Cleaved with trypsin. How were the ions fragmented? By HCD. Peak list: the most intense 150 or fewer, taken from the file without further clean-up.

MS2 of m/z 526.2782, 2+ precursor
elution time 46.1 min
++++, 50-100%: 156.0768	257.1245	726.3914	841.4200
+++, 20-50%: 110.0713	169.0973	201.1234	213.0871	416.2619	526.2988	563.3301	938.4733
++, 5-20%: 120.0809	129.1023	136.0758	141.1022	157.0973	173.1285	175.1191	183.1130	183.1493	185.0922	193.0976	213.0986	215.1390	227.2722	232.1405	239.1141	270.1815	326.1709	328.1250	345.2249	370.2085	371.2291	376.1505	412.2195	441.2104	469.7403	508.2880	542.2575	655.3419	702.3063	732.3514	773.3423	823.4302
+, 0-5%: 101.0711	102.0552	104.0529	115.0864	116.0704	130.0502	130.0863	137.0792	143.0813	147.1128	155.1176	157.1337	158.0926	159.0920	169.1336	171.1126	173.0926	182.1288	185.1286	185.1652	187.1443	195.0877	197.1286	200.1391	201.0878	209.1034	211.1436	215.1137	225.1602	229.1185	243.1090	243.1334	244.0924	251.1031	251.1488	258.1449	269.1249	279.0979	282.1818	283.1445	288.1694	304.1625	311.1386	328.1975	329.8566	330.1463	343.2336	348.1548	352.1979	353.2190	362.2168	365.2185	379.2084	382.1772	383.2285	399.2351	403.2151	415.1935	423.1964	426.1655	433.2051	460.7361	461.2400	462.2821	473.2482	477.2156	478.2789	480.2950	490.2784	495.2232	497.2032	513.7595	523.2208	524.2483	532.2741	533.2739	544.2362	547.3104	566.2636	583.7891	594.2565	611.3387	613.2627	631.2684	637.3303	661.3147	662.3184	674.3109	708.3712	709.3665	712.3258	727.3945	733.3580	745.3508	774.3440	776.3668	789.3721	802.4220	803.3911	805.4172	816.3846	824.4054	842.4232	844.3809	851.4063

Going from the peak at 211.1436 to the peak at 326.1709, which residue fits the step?
With a residue mass of 115.0269, aspartate (D) matches the gap of 115.0273.

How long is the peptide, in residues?
9 residues long.

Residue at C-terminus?
Arginine [R].

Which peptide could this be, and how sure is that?
LPDYFAIGR
Estimated confidence: 90%

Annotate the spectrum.
imm. F 120.0809; imm. Y 136.0758; imm. Y+i 137.0792; y1-17 158.0926; y1 175.1191; a2 183.1493; b2 211.1436; y2-17 215.1137; y2 232.1405; b3 326.1709; y3-17 328.1975; y3 345.2249; PDY internal 376.1505; YFA internal 382.1772; y4-17 399.2351; y4 416.2619; DYF internal 426.1655; y8-18(2+) 460.7361; y8(2+) 469.7403; DYFA internal 497.2032; PDYF internal 523.2208; y5 563.3301; PDYFA internal 594.2565; y6 726.3914; y6+i 727.3945; y7 841.4200; y7+i 842.4232; y8 938.4733

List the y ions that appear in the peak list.
y1, y2, y3, y4, y5, y6, y7 and y8.

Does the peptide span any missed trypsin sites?
No missed sites.

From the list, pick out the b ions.
b2 and b3.